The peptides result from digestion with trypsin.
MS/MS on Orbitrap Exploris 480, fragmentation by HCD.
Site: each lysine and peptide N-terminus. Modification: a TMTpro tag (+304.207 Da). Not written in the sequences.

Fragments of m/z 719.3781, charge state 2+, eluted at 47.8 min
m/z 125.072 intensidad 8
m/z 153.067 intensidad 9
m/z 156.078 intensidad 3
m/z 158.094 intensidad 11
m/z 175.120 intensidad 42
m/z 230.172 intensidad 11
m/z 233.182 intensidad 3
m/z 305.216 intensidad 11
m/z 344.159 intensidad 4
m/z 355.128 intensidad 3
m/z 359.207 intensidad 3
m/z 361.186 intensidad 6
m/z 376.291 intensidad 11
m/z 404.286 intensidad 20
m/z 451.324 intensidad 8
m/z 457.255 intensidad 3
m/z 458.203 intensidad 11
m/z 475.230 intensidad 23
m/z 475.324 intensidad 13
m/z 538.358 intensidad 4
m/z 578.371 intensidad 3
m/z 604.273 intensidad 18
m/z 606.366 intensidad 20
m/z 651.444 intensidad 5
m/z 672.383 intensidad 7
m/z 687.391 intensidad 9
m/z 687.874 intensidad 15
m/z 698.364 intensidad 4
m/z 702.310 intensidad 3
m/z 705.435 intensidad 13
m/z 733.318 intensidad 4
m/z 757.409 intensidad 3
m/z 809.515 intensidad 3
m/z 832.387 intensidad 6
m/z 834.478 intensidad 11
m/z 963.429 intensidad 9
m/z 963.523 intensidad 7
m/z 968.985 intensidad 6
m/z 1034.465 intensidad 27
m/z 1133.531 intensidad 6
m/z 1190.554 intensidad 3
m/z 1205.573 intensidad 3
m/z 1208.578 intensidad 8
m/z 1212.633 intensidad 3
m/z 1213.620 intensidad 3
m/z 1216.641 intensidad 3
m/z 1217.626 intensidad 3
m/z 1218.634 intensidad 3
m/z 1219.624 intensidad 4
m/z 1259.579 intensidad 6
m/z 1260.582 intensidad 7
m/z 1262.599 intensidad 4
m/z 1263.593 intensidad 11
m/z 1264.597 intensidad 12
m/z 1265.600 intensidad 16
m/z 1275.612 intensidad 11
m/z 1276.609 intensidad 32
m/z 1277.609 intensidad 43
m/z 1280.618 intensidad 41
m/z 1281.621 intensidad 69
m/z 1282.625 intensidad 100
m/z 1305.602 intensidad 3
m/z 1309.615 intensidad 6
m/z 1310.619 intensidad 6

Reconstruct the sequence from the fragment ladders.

For the precursor at m/z 719.3781 in charge state 2+, the neutral mass is 1436.742 Da.

y series, C-terminal residue first, counted from water plus a proton (19.018):
y1 175.120: +156.102 = R
y? 361.186: +186.066 = maybe W, or A + D, or E + G; order not shown
y? 475.230: +114.044 = N
y? 604.273: +129.043 = E
y? 733.318: +129.045 = E
y? 832.387: +99.069 = V
y? 963.429: +131.042 = M
y? 1034.465: +71.036 = A
Mass difference, last y ion to MH+: 403.28 = V with the terminal +304.21

Here is the b series, read from the N-terminus and starting from a proton (1.007):
b1 404.286: +403.279 = V with the terminal +304.21
b2 475.324: +71.038 = A
b3 606.366: +131.042 = M
b4 705.435: +99.069 = V
b5 834.478: +129.043 = E
b6 963.523: +129.045 = E

These steps get as far as VAMVEEN[gap 186.066]R, leaving the gaps open.

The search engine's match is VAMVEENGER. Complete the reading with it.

186.066: GE, 186.064 by calculation
Its calculated mass is 1436.725 Da, and the precursor gives 1436.742.

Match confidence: almost certain, 99%
Fragment ions:
175.120,y1
1034.465,y9
475.230,y4
606.366,b3
404.286,b1
604.273,y5
705.435,b4
475.324,b2
305.216,cleaved tag
458.203,y4-17
158.094,y1-17
834.478,b5
376.291,a1
963.429,y8
963.523,b6
361.186,y3
832.387,y7
733.318,y6
344.159,y3-17
578.371,a3